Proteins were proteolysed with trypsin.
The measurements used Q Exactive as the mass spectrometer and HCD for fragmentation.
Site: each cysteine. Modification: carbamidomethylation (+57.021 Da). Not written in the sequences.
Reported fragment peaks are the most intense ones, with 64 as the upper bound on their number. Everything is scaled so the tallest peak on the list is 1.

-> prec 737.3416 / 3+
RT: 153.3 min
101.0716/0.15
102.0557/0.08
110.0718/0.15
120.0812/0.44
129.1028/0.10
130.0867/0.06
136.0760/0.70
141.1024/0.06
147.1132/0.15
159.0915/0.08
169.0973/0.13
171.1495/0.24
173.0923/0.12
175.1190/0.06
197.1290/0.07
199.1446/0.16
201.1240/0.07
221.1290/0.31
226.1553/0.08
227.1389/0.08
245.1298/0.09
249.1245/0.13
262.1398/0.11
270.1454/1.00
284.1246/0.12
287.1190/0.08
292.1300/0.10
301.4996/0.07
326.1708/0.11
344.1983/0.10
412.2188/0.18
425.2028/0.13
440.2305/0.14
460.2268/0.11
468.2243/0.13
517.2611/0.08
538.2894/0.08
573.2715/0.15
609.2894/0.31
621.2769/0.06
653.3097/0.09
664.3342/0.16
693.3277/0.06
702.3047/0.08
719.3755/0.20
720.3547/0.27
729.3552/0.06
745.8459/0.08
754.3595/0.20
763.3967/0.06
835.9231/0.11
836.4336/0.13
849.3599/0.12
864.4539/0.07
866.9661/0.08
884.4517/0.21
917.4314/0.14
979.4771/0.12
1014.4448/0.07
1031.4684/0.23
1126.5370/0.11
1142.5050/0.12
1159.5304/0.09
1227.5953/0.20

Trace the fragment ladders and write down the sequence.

A neutral mass of 2209.003 Da follows from the precursor at m/z 737.3416 with charge 3+.

y series (read from the C-terminus; start 19.018, water plus a proton):
y1 147.1132: +128.0954 = K
y2 262.1398: +115.0266 = D
y3 425.2028: +163.0630 = Y
y4 538.2894: +113.0866 = L/I
y5 653.3097: +115.0203 = D
y6 754.3595: +101.0498 = T
y7 917.4314: +163.0719 = Y
y8 1031.4684: +114.0370 = N
y9 1159.5304: +128.0620 = Q
From the end of the y ladder to the whole peptide (MH+): 1050.48 = an unassigned stretch

b ions read from the N-terminal end; the starting point is a proton (1.007):
b2 199.1446: +198.1373 = tentatively V + V
b 573.2715: +374.1269 = an unassigned stretch

Between the cleavages of b 573.2715 and y 1159.5304, by the precursor mass: 478.22 = an unassigned stretch

Combined: <gap 198.1373><gap 374.1269><gap 478.22>QNYTDLYDK. These steps give only the mass of each gap. Read L as L or I.

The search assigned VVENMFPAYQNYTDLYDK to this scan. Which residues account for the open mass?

VV weighs 198.137, for the gap of 198.1373.
ENM weighs 374.126, for the gap of 374.1269.
FPAY weighs 478.222, for the gap of 478.22.
Whole peptide: calculated 2209.004 Da, measured 2209.003.

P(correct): 0.99
Fragment ions:
136.0760  imm Y
120.0812  imm F
171.1495  a2
1031.4684  y8
754.3595  y6
199.1446  b2
101.0716  imm Q
147.1132  y1
573.2715  b5
917.4314  y7
425.2028  y3
1142.5050  y9-NH3
262.1398  y2
129.1028  y1-H2O
1159.5304  y9
653.3097  y5
102.0557  imm E
538.2894  y4
745.8459  y12²⁺
1014.4448  y8-NH3
130.0867  y1-NH3